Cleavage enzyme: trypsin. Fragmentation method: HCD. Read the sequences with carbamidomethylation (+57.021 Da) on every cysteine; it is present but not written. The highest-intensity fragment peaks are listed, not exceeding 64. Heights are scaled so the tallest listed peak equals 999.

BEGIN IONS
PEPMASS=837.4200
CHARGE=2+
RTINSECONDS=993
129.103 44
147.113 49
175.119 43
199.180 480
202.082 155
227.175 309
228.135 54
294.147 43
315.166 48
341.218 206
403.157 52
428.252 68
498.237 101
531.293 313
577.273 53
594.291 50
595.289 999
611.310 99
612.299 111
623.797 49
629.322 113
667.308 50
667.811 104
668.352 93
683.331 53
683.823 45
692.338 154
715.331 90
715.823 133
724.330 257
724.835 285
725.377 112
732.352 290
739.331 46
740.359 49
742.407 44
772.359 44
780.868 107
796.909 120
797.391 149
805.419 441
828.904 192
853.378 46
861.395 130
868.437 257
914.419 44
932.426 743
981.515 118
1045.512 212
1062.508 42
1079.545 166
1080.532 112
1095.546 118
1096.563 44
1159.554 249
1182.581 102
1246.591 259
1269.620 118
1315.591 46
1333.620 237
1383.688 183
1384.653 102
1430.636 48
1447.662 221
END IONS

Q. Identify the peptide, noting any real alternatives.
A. {"LLNSSNIAEHPGFM(ox)K": "99%"}

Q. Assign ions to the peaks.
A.
595.289 → y5
932.426 → y8
199.180 → a2
805.419 → precursor-CH4SO^2
531.293 → y5-CH4SO
227.175 → b2
732.352 → y6
724.835 → y13^2 M+1
1246.591 → y11
724.330 → y13^2
1159.554 → y10
1333.620 → y12
1447.662 → y13
1045.512 → y9
341.218 → b3
828.904 → precursor-NH3^2
1079.545 → b10
202.082 → internal NS
692.338 → y13-CH4SO^2
797.391 → y7-CH4SO
715.823 → y13-NH3^2
861.395 → y7
1269.620 → y12-CH4SO
981.515 → y9-CH4SO
629.322 → b6
725.377 → b7-NH3
612.299 → b6-NH3
780.868 → y14^2
1182.581 → y11-CH4SO
498.237 → y4
611.310 → b6-H2O
668.352 → y6-CH4SO
715.331 → y6-NH3
428.252 → b4
228.135 → internal LN
403.157 → internal NSSN
667.308 → y12^2
623.797 → y11^2
147.113 → y1
1430.636 → y13-NH3
315.166 → internal LNS
914.419 → y8-H2O
742.407 → b7
772.359 → y14-NH3^2
129.103 → y1-H2O
294.147 → y2
1062.508 → b10-NH3